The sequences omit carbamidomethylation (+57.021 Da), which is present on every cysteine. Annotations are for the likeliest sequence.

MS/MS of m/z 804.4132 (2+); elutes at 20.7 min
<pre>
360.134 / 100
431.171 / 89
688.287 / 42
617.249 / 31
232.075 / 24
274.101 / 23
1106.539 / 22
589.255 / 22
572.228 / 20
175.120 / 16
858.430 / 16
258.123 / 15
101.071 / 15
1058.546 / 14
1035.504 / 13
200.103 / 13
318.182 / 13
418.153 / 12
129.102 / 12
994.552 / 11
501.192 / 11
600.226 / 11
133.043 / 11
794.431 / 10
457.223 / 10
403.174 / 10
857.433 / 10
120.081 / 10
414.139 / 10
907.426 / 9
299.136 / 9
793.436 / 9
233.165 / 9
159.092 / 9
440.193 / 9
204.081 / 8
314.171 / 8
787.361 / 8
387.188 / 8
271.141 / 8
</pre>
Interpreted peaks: Imm-Q = 101.071, Imm-F = 120.081, y1 = 175.120, a2 = 233.165, b3 = 318.182, y8 = 1035.504, y9 = 1106.539
What it could be:
1. LFGAIAQYQNQAQR 90%
Precursor mass error: -6.1 ppm | Intensity explained: 14% | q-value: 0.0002 | Precursor neutral mass: 1606.812 Da

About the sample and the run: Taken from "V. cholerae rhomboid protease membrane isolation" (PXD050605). The sample was taken from Vibrio cholerae O1 biovar El Tor str. N16961. Conditions of this sample: strain: N16961; material: membrane fraction; fraction: gel band 10. Cleavage enzyme: trypsin. The data come from Orbitrap Fusion Lumos.